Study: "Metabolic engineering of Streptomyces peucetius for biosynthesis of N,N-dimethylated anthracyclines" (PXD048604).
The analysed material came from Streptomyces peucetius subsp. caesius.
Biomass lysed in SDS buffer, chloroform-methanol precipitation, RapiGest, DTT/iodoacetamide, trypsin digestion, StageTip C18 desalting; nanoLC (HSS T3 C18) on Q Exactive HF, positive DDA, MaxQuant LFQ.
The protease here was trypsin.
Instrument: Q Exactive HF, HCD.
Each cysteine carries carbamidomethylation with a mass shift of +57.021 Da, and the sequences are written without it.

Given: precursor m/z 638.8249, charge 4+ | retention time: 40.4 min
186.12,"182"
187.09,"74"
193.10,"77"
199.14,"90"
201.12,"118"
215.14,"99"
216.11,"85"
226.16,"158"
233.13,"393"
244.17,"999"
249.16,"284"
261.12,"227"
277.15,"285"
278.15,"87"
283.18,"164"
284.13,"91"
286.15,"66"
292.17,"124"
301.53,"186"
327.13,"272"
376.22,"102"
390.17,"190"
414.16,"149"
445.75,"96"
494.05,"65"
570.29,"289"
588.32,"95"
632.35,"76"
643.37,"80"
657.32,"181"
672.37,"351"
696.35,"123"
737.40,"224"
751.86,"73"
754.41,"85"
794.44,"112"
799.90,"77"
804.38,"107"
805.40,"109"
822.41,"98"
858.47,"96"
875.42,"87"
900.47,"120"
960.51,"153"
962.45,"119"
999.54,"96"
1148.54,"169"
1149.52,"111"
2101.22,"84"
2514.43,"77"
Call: GKTVTVGEPYEPGKFSAFSPNDPK
Certainty: 0.90
Molecular formula: C116H174N28O37; Mass error: +4.3 ppm; Intensity explained: 44%; Measured neutral mass: 2551.270 Da
Assigned peaks: 244.17: y2 | 570.29: y5 | 327.13: int PND | 390.17: int EPY | 186.12: b2 | 657.32: y6 | 283.18: int PGK | 226.16: y2-H2O | 414.16: int SPND | 696.35: y13++ | 962.45: y9 | 804.38: y7 | 588.32: int PGKFSA | 284.13: int GEP | 875.42: y8 | 754.41: b8-H2O | 643.37: b7 | 751.86: y14-H2O++